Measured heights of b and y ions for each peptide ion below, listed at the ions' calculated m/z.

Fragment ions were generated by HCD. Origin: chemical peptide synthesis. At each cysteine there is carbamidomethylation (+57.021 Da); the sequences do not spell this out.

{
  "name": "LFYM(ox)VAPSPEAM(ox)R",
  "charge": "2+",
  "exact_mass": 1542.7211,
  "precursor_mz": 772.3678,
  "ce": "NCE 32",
  "mz_values": [175.1190, 261.1598, 393.1915, 402.1895, 424.2231, 571.2585, 619.2868, 670.3269, 706.3188, 741.3640, 803.3716, 874.4088, 973.4772, 1120.5126, 1283.5759],
  "intensity_values": [40, 210, 30, 10, 180, 170, 80, 50, 40, 40, 1000, 480, 230, 50, 20],
  "ann": ["y1", "b2", "y3", "y7++", "b3", "b4", "y5", "b5", "y6", "b6", "y7", "y8", "y9", "y10", "y11"]
}

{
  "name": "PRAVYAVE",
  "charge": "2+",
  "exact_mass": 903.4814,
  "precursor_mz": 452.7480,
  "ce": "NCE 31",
  "mz_values": [148.0604, 247.1288, 254.1611, 294.1686, 325.1983, 329.6872, 424.2667, 587.3300, 658.3671, 757.4355],
  "intensity_values": [420, 120, 20, 20, 20, 30, 80, 230, 1000, 200],
  "ann": ["y1", "y2", "b2", "b5++", "b3", "b6++", "b4", "b5", "b6", "b7"]
}

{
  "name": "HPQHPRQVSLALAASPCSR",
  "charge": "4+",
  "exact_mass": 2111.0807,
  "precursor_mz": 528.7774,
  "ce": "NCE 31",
  "mz_values": [175.1190, 235.1190, 260.1208, 262.1510, 303.6368, 356.5213, 363.1775, 394.2160, 417.8950, 422.1816, 519.2344, 534.2783, 590.8203, 606.2664, 626.3389, 677.3035, 682.8809, 718.3995, 748.3406, 753.9180, 861.4247],
  "intensity_values": [40, 140, 300, 20, 100, 40, 10, 20, 70, 90, 670, 90, 280, 410, 1000, 410, 490, 280, 240, 90, 40],
  "ann": ["y1", "b2", "y4++", "y2", "y5++", "b9+++", "b3", "b10+++", "b11+++", "y3", "y4", "b9++", "b10++", "y5", "b11++", "y6", "b12++", "b13++", "y7", "b14++", "y8"]
}

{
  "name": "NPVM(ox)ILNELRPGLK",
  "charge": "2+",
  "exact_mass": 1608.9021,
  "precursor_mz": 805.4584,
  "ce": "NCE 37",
  "mz_values": [147.1128, 212.1030, 311.1714, 414.2711, 458.2068, 570.3722, 571.2908, 683.4563, 748.4369, 812.4988, 926.5418, 1039.6259, 1152.7100, 1299.7454],
  "intensity_values": [90, 400, 650, 460, 310, 150, 90, 410, 70, 210, 680, 1000, 730, 230],
  "ann": ["y1", "b2", "b3", "y4", "b4", "y5", "b5", "y6", "y13++", "y7", "y8", "y9", "y10", "y11"]
}

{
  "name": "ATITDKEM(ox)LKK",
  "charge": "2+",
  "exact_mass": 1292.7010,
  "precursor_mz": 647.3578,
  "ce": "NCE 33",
  "mz_values": [147.1128, 173.0921, 275.2078, 387.2238, 388.2918, 396.7360, 454.2495, 502.2508, 504.7733, 535.3272, 561.3154, 574.3050, 611.8392, 664.3698, 759.3883, 792.4648, 906.4237, 907.4918, 1008.5394, 1019.5078, 1121.6234],
  "intensity_values": [380, 490, 220, 120, 90, 90, 60, 70, 500, 90, 410, 50, 200, 200, 100, 310, 100, 360, 1000, 100, 210],
  "ann": ["y1", "b2", "y2", "b4", "y3", "y6++", "y7++", "b5", "y8++", "y4", "y9++", "b10++", "y10++", "y5", "b7", "y6", "b8", "y7", "y8", "b9", "y9"]
}

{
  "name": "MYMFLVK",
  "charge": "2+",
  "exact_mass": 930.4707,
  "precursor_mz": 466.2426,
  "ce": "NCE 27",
  "mz_values": [147.1128, 246.1812, 295.1111, 359.2653, 400.7224, 426.1516, 506.3337, 637.3742, 800.4375],
  "intensity_values": [100, 130, 250, 90, 30, 30, 190, 1000, 950],
  "ann": ["y1", "y2", "b2", "y3", "y6++", "b3", "y4", "y5", "y6"]
}

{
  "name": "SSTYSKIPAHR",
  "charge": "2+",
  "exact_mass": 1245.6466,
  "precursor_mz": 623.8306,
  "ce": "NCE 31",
  "mz_values": [175.0713, 175.1190, 276.1190, 404.7430, 480.2677, 486.2747, 536.7985, 580.3146, 593.3518, 721.4468, 767.3934, 808.4788, 971.5421, 1072.5422],
  "intensity_values": [50, 290, 100, 60, 1000, 120, 240, 150, 380, 280, 310, 470, 180, 90],
  "ann": ["b2", "y1", "b3", "y7++", "y4", "y8++", "y9++", "y10++", "y5", "y6", "b7", "y7", "y8", "b10"]
}

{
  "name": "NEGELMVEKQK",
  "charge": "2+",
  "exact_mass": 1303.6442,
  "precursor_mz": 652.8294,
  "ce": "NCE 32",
  "mz_values": [147.1128, 244.0928, 275.1714, 301.1143, 381.7126, 403.2664, 430.1569, 438.2546, 502.7759, 531.2866, 532.3090, 543.2409, 595.8079, 631.3774, 674.2814, 762.4178, 773.3498, 875.5019, 902.3924, 1004.5445, 1061.5659, 1158.5459, 1190.6085],
  "intensity_values": [160, 1000, 210, 280, 30, 390, 390, 100, 20, 320, 430, 100, 220, 490, 40, 640, 30, 530, 10, 130, 820, 40, 30],
  "ann": ["y1", "b2", "y2", "b3", "y6++", "y3", "b4", "y7++", "y8++", "y9++", "y4", "b5", "y10++", "y5", "b6", "y6", "b7", "y7", "b8", "y8", "y9", "b10", "y10"]
}

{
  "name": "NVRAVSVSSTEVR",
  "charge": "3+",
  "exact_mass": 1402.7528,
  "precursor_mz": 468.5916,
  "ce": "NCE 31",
  "mz_values": [175.1190, 214.1186, 252.6425, 270.6663, 274.1874, 296.1585, 314.1823, 370.2197, 403.2299, 407.2325, 441.2568, 504.2776, 540.3253, 591.3097, 595.8280, 627.3573, 645.3622, 678.3417, 726.4257, 777.4101, 813.4577, 864.4421, 900.4897],
  "intensity_values": [120, 30, 20, 10, 310, 20, 50, 40, 190, 30, 90, 340, 220, 550, 80, 790, 20, 1000, 290, 60, 50, 50, 10],
  "ann": ["y1", "b2", "y4++", "b5++", "y2", "y5++", "b6++", "b3", "y3", "b8++", "b4", "y4", "b5", "y5", "y11++", "b6", "y12++", "y6", "b7", "y7", "b8", "y8", "b9"]
}